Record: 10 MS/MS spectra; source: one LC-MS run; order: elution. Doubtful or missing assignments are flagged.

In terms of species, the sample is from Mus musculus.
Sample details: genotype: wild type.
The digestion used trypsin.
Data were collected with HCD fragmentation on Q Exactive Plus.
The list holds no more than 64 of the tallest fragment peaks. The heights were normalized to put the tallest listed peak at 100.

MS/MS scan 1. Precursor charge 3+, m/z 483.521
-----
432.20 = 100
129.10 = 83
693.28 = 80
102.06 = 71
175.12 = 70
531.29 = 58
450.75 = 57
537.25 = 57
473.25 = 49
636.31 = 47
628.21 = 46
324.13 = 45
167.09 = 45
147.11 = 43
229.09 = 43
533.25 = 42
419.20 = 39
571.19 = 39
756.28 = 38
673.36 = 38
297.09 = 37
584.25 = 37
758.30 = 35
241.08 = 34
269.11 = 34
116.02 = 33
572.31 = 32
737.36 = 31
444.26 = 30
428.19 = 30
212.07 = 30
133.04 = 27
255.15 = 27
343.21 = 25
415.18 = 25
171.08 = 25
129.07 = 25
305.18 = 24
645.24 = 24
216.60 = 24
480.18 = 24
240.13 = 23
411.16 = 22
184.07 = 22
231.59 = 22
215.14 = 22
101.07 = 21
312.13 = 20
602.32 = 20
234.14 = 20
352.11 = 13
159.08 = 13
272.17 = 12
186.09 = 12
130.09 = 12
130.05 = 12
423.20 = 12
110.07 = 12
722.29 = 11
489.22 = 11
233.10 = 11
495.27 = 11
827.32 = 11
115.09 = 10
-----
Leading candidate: H[+57.0215]ESC[+57.0215]GQC[+57.0215]TPC[+57.0215]R
Confidence in the match: uncertain
Close rivals: [+57.0215]-HESC[+57.0215]GQC[+57.0215]TPC[+57.0215]R - outside chance; HE[+57.0215]SC[+57.0215]GQC[+57.0215]TPC[+57.0215]R - outside chance
The doubt is over which residue is modified.
Identified fragments (best match): 432.20: y3, 693.28: y5, 102.06: imm(E), 175.12: y1, 628.21: b5, 324.13: b2, 167.09: a1, 533.25: y4, 571.19: b4, 756.28: b6, 133.04: imm(C(cam)), 415.18: y3-NH3, 216.60: y3^2, 411.16: b3, 101.07: imm(Q), 110.07: imm(H)

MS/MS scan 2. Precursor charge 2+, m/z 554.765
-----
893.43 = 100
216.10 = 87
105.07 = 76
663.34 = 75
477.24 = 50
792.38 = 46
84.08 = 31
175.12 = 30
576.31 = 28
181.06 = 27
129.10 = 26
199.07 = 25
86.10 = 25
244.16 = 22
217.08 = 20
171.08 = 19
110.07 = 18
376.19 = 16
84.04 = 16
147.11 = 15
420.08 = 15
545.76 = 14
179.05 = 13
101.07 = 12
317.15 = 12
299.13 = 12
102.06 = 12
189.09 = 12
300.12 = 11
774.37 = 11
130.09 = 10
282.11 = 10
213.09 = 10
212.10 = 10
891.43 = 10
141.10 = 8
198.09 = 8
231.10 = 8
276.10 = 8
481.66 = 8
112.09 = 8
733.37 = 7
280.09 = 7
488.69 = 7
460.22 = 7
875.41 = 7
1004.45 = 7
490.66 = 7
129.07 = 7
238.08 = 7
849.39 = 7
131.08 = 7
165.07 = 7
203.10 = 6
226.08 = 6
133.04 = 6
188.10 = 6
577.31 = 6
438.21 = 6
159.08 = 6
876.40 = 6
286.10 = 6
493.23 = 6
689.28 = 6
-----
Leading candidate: SQTESVTSNR
Confidence in the match: secure
Identified fragments: 893.43: y8, 216.10: b2, 663.34: y6, 477.24: y4, 792.38: y7, 175.12: y1, 576.31: y5, 199.07: b2-NH3, 217.08: internal ES, 171.08: internal TS-H2O, 376.19: y3, 84.04: imm(E-H2O), 545.76: p-H2O^2, 101.07: imm(Q), 317.15: b3, 299.13: b3-H2O, 102.06: imm(E), 189.09: internal TS, 300.12: b3-NH3, 774.37: y7-H2O, 213.09: internal TE-H2O, 198.09: b2-H2O, 231.10: internal TE, 112.09: imm(R-NH3), 460.22: y4-NH3, 203.10: internal TE-CO, 188.10: a2, 438.21: y8-H2O^2, 876.40: y8-NH3

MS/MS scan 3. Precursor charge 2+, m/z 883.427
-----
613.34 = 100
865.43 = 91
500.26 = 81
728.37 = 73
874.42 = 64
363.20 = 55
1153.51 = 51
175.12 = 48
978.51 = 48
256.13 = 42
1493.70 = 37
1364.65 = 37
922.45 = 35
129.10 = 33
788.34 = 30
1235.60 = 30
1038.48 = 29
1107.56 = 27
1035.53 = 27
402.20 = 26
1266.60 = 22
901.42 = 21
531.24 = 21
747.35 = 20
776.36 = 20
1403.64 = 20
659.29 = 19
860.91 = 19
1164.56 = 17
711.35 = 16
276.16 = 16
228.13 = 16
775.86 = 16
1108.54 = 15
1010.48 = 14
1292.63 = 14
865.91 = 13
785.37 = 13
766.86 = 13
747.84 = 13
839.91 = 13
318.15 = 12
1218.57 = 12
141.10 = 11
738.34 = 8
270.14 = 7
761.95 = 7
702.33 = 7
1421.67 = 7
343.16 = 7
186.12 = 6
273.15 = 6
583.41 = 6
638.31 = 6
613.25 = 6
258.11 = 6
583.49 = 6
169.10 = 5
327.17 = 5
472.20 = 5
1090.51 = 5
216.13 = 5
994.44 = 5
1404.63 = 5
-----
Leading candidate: [+57.0215]-SKEEQELHDIHSTR
Confidence in the match: favoured
Close rivals: SK[+57.0215]EEQELHDIHSTR - outside chance
The doubt is over which residue is modified.
Identified fragments (best match): 613.34: y5, 865.43: y7, 500.26: y4, 728.37: y6, 874.42: p-H2O^2, 363.20: y3, 1153.51: b9, 175.12: y1, 978.51: y8, 256.13: b2-NH3, 1493.70: y12, 1364.65: y11, 788.34: b6, 1235.60: y10, 1038.48: b8, 1107.56: y9, 402.20: b3, 1266.60: b10, 901.42: b7, 531.24: b4, 747.35: y12^2, 1403.64: b11, 659.29: b5, 276.16: y2, 1218.57: y10-NH3, 738.34: y12-H2O^2, 702.33: b11^2, 273.15: b2, 258.11: internal EQ

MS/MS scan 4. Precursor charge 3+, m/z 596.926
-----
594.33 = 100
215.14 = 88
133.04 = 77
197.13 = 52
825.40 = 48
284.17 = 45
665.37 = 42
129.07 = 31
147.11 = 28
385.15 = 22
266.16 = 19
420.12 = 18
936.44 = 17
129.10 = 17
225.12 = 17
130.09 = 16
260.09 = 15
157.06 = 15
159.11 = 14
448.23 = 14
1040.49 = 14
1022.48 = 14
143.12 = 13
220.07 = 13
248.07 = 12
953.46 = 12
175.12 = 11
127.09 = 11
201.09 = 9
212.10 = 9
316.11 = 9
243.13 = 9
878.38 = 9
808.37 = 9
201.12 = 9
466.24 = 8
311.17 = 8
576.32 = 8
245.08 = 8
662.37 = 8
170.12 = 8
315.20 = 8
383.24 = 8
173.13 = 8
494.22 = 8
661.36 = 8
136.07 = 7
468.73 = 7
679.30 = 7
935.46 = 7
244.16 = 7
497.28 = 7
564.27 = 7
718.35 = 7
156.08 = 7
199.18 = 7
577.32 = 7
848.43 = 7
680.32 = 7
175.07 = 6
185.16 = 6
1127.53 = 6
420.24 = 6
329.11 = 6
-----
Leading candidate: EIC[+57.0215]SGN[+0.9840]SSQC[+57.0215]APNVHK
Confidence in the match: probable
Close rivals: EIC[+57.0215]SGNSSQC[+57.0215]APNVHK isolated at M+1 - outside chance
The extra dalton could be deamidation or an isotope peak.
Identified fragments (best match): 594.33: y5, 215.14: a2, 133.04: imm(C(cam)), 825.40: y7, 284.17: y2, 665.37: y6, 147.11: y1, 385.15: b3-H2O, 266.16: y2-H2O, 420.12: internal C[+57.0215]SGN[+0.9840], 936.44: y8-NH3, 129.10: y1-H2O, 225.12: b2-H2O, 130.09: y1-NH3, 260.09: internal SGN[+0.9840], 157.06: internal SS-H2O, 448.23: internal PNVH, 1040.49: y9, 1022.48: y9-H2O, 220.07: internal C[+57.0215]S-CO, 248.07: internal C[+57.0215]S, 953.46: y8, 212.10: internal PN, 243.13: b2, 808.37: y7-NH3, 311.17: internal PNV, 383.24: y3, 468.73: y8-NH3^2, 497.28: y4, 564.27: y10^2, 175.07: internal SS, 1127.53: y10

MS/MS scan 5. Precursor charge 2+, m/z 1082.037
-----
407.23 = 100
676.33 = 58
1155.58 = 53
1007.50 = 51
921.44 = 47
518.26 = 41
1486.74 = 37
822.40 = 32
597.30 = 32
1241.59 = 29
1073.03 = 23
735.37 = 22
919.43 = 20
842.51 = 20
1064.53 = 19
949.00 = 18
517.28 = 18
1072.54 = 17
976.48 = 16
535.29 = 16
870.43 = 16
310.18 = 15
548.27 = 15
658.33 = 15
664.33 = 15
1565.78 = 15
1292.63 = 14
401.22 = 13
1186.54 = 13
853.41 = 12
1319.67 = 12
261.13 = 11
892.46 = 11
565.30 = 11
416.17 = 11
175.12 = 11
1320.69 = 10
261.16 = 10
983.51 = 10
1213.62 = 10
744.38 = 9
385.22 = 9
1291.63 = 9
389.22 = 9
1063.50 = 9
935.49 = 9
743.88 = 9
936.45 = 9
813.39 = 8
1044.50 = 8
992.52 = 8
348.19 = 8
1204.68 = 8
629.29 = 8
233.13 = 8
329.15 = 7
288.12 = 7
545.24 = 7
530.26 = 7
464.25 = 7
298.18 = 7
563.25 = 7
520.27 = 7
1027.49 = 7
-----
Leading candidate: VERPDSQTNKPPHPSLLSC[+57.0215] isolated at M+1
Confidence in the match: secure
Identified fragments: 676.33: y6, 1155.58: b10, 1007.50: y9, 1486.74: b13, 597.30: b5, 1073.03: p-NH3^2, 735.37: b13-NH3^2, 949.00: b17^2, 1072.54: p-H2O^2, 658.33: y6-H2O, 1565.78: y14, 892.46: b16^2, 983.51: b18-H2O^2, 744.38: b13^2 isotope, 385.22: b3, 743.88: b13^2, 813.39: y7, 992.52: b18^2, 298.18: internal PSL, 1027.49: b9

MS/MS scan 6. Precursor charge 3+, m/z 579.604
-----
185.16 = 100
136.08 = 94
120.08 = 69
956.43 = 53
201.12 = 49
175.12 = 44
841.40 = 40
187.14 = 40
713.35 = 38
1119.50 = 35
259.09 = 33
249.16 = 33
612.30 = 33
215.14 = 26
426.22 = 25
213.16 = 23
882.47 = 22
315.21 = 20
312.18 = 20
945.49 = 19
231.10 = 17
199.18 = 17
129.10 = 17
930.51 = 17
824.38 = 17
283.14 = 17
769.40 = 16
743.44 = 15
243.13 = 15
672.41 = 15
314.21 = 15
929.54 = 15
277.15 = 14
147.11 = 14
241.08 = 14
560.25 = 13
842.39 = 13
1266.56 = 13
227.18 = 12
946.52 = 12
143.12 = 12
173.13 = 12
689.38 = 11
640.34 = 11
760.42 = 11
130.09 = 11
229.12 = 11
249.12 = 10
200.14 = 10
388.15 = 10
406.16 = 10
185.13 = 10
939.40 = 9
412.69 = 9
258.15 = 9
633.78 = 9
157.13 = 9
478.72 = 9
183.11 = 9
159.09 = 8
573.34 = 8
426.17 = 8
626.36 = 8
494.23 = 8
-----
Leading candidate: VIEEFYN[+0.9840]QTWNHR
Confidence in the match: favoured
Close rivals: VIEEFYNQ[+0.9840]TWNHR - outside chance
The doubt is over which residue is modified.
Identified fragments (best match): 185.16: a2, 136.08: imm(Y), 120.08: imm(F), 956.43: y7, 175.12: y1, 841.40: y6, 713.35: y5, 1119.50: y8, 259.09: internal EE, 612.30: y4, 215.14: internal IE-CO, 426.22: y3, 213.16: b2, 312.18: y2, 231.10: internal EE-CO, 824.38: y6-NH3, 243.13: internal IE, 314.21: a3, 241.08: internal EE-H2O, 560.25: y8^2, 1266.56: y9, 388.15: internal EEF-H2O, 406.16: internal EEF, 939.40: y7-NH3, 412.69: y6-NH3^2, 478.72: y7^2, 159.09: imm(W), 426.17: internal FYN[+0.9840]

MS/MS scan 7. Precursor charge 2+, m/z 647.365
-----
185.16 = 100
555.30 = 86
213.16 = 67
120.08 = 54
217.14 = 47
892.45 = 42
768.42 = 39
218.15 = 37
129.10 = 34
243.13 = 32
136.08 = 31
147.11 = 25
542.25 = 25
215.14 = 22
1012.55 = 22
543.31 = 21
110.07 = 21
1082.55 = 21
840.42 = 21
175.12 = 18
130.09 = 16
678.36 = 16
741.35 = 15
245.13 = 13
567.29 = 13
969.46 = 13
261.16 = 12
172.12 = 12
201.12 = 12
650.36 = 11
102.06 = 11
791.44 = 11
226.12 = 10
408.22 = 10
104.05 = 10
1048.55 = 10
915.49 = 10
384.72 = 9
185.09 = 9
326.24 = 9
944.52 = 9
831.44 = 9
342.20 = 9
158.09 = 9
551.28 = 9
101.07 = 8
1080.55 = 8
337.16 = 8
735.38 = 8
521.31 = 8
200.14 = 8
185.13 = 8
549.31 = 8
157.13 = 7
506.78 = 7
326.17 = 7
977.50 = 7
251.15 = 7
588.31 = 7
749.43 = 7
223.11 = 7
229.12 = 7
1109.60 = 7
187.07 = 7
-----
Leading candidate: IAPPFPQPLDAK
Confidence in the match: secure
Identified fragments: 555.30: y10^2, 120.08: imm(F), 768.42: y7, 218.15: y2, 129.10: y1-H2O, 147.11: y1, 1012.55: y9, 543.31: y5, 130.09: y1-NH3, 567.29: internal PPFPQ, 201.12: y2-NH3, 915.49: y8, 384.72: y7^2, 944.52: b9-NH3, 831.44: b8-NH3, 551.28: internal PQPLD, 101.07: imm(Q), 200.14: y2-H2O, 185.13: b2, 157.13: a2, 506.78: y9^2, 326.17: internal PLD, 1109.60: y10

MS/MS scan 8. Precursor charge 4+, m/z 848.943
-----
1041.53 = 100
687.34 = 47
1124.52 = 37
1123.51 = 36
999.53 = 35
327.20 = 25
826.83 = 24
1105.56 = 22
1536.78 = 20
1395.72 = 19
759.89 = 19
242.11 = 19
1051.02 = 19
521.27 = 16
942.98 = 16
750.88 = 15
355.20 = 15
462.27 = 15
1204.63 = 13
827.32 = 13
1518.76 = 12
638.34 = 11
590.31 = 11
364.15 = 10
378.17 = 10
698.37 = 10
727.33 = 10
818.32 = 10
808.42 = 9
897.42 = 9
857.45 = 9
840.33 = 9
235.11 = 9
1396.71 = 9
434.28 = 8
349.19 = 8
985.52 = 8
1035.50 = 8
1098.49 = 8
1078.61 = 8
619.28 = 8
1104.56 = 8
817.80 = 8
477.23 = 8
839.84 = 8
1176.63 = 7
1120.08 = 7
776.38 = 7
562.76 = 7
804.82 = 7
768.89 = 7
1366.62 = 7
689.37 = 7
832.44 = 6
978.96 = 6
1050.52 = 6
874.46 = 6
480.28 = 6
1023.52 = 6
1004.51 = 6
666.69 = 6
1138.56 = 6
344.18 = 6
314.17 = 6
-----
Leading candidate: RLN[+0.9840]NLSPASHLASSSPPPGLPSGLPSGLPSGSPSR
Confidence in the match: uncertain
Close rivals: RLNN[+0.9840]LSPASHLASSSPPPGLPSGLPSGLPSGSPSR - uncertain
The doubt is over which residue is modified.
Identified fragments (best match): 1041.53: y11, 687.34: y7, 999.53: b20^2, 1536.78: b15, 1395.72: y15, 759.89: b15-H2O^2, 242.11: internal PSG, 1051.02: y23-NH3^2, 521.27: y11^2, 942.98: b19^2, 355.20: internal GLPS, 462.27: internal PPPGL, 1204.63: b11, 1518.76: b15-H2O, 638.34: b12^2, 698.37: y15^2, 808.42: b16-H2O^2, 857.45: y9, 349.19: internal PPPG, 1176.63: b24^2, 1120.08: b23^2, 768.89: b15^2, 1023.52: y11-H2O, 666.69: b20^3, 344.18: y7^2

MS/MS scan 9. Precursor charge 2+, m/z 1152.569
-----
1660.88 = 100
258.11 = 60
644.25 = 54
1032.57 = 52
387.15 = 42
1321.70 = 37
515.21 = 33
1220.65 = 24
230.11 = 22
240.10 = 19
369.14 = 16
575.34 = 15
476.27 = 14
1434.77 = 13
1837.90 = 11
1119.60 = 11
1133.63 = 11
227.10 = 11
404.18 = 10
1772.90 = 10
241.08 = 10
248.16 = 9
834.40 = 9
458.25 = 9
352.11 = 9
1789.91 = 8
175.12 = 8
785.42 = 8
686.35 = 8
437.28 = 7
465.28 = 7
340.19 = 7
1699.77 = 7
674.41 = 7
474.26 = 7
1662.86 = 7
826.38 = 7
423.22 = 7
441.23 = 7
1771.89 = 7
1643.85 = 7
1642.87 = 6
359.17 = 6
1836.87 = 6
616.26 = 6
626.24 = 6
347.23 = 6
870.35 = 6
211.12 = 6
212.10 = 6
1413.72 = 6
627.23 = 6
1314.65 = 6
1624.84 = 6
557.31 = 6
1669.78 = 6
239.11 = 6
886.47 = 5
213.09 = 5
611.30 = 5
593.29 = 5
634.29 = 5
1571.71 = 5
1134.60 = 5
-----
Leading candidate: [+57.0215]-AEEQEPELTSTPNFVVEVTK
Confidence in the match: favoured
Close rivals: AE[+57.0215]EQEPELTSTPNFVVEVTK - outside chance
The doubt is over which residue is modified.
Identified fragments (best match): 1660.88: y15, 258.11: b2, 644.25: b5, 1032.57: y9, 387.15: b3, 1321.70: y12, 515.21: b4, 1220.65: y11, 230.11: a2, 240.10: b2-H2O, 369.14: b3-H2O, 575.34: y5, 476.27: y4, 1434.77: y13, 1133.63: y10, 227.10: internal EP, 1772.90: y16-NH3, 248.16: y2, 1789.91: y16, 686.35: internal PNFVVE, 340.19: internal PEL, 674.41: y6, 441.23: internal PELT, 1643.85: y15-NH3, 1642.87: y15-H2O, 626.24: b5-H2O, 347.23: y3, 870.35: b7, 212.10: internal PN, 557.31: internal PNFVV, 886.47: y16-H2O^2

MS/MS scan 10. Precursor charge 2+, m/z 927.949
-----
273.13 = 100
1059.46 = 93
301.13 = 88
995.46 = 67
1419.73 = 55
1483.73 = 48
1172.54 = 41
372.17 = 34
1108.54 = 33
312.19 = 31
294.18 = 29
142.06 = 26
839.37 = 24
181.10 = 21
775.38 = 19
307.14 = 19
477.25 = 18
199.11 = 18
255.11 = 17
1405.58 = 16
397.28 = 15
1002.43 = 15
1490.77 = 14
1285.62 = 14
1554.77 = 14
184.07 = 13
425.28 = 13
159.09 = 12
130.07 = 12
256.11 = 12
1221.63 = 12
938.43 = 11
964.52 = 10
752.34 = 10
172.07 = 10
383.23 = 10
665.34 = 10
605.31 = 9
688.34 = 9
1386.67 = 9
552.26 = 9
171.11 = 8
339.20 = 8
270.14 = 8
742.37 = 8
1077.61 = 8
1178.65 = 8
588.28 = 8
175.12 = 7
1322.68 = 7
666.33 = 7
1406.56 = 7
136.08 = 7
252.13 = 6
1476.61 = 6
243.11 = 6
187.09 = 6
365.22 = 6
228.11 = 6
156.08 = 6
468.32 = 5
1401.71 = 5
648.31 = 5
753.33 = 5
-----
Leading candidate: [+57.0215]-GWAPTLIGYSM[+15.9949]QGLC[+57.0215]K
Confidence in the match: favoured
Identified fragments: 273.13: a2, 1059.46: y9, 301.13: b2, 995.46: y9-CH4SO, 1419.73: y13-CH4SO, 1483.73: y13, 1172.54: y10, 372.17: b3, 1108.54: y10-CH4SO, 312.19: internal PTL, 294.18: internal PTL-H2O, 839.37: y7, 181.10: internal PT-H2O, 775.38: y7-CH4SO, 307.14: y2, 477.25: y4, 199.11: internal PT, 1002.43: y8, 1490.77: y14-CH4SO, 1285.62: y11, 1554.77: y14, 425.28: internal PTLI, 159.09: imm(W), 1221.63: y11-CH4SO, 938.43: y8-CH4SO, 752.34: y6, 383.23: internal APTL, 665.34: b6-H2O, 605.31: y5, 688.34: y6-CH4SO, 1386.67: y12, 552.26: b5-H2O, 171.11: internal IG, 270.14: internal APT, 742.37: y13^2, 588.28: y5-NH3, 1322.68: y12-CH4SO, 136.08: imm(Y), 252.13: internal APT-H2O